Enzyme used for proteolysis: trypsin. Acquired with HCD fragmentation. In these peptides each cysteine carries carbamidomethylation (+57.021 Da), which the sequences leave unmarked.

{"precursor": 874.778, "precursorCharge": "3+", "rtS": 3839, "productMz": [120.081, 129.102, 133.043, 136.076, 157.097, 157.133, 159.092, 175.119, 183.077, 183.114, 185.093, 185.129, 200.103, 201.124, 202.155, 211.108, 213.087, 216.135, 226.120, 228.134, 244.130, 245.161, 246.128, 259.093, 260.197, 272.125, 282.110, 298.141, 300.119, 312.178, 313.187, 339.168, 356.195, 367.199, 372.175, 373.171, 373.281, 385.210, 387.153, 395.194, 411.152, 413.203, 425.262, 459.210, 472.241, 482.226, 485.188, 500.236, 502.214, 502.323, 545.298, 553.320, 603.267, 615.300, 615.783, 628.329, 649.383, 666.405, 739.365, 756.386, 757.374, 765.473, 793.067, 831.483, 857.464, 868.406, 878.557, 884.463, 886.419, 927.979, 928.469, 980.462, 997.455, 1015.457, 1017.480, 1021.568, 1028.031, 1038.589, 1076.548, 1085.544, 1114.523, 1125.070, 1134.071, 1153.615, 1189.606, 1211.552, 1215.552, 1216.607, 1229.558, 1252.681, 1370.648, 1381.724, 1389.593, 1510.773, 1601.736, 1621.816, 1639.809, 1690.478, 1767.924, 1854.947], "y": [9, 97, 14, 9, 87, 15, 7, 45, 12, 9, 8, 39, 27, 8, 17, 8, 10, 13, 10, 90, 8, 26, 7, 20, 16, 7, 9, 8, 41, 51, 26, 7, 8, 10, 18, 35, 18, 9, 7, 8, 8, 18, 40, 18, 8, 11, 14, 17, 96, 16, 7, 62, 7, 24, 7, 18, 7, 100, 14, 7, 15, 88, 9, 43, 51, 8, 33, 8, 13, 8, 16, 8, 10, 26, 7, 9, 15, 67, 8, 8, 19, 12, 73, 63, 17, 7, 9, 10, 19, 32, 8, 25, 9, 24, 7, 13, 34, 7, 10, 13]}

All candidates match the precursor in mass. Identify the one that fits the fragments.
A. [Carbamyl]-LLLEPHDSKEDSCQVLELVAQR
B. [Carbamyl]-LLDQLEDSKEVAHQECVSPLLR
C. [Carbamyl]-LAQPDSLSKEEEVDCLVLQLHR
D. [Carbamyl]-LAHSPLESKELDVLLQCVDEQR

C fits best. Matched b and y ions by option: 3 for A, 4 for B, 23 for C and 3 for D.

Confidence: 0.99
Fragment matches: 666.405 [y5], 129.102 [a1], 228.134 [b2], 765.473 [y6], 157.097 [b1], 1134.071 [y19²⁺], 1038.589 [y8], 1153.615 [y9], 553.320 [y4], 312.178 [y2], 175.119 [y1], 300.119 [PDS internal], 425.262 [y3], 1639.809 [y13], 878.557 [y7], 1252.681 [y10], 200.103 [AQ internal], 1381.724 [y11], 1510.773 [y12], 259.093 [EE internal], 413.203 [PDSL internal], 628.329 [PDSLSK internal], 500.236 [PDSLS internal], 1028.031 [y17²⁺], 133.043 [immonium C(cam)], 1854.947 [y15], 216.135 [SK internal], 1125.070 [y19-H2O²⁺], 213.087 [PD internal], 226.120 [QP internal], 183.114 [SL-H2O internal], 1021.568 [y8-NH3], 282.110 [PDS-H2O internal], 1085.544 [y18²⁺], 1076.548 [y18-H2O²⁺], 884.463 [y14²⁺], 927.979 [y15²⁺], 1370.648 [b12], 185.093 [PD-CO internal], 201.124 [SL internal], 356.195 [b3], 649.383 [y5-NH3], 339.168 [b3-NH3], 756.386 [y19³⁺]